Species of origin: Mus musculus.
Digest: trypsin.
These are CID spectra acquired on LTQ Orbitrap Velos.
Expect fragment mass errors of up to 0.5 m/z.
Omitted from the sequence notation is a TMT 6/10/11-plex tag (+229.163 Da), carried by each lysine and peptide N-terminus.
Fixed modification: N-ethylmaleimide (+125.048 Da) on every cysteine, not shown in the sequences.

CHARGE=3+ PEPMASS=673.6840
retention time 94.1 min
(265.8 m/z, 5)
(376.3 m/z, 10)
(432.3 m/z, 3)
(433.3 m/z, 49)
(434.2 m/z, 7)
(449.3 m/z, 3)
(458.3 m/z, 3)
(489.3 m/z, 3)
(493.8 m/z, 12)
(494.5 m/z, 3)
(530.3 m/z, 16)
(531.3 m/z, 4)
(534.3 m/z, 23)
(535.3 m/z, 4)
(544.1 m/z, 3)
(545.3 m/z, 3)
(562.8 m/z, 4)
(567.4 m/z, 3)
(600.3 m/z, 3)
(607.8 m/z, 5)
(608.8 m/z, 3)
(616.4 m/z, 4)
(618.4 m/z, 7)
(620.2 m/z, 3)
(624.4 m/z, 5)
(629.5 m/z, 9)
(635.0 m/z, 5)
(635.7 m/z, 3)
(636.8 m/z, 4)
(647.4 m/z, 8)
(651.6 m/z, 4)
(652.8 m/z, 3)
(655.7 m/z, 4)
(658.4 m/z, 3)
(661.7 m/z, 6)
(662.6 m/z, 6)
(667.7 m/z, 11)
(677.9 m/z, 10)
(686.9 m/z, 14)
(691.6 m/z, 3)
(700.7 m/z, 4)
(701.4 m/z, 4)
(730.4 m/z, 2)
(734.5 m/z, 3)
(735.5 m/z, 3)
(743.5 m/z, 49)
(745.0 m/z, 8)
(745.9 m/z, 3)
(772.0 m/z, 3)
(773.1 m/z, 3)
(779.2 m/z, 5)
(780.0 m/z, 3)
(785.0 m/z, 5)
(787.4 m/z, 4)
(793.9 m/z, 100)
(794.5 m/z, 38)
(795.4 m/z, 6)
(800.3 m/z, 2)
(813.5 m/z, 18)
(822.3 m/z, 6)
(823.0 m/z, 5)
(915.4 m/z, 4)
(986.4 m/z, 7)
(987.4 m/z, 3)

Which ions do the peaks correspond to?
y1 (376.3), y2 (433.3), y3 (534.3), y4 (647.4), b4 (787.4), b5 (915.4), b6 (986.4), b6^2 (493.8), b9^2 (686.9), b10^2 (743.5), b11^2 (793.9), y4-H2O (629.5), b9-H2O^2 (677.9), b12-H2O^2 (813.5), y2 isotope (434.2), y3 isotope (535.3), b6 isotope (987.4)

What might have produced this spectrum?
1. DCLTQACSALTGK (99%)

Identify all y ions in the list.
y1, y2, y3 and y4.

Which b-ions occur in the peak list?
b4, b5, b6, b9, b10 and b11.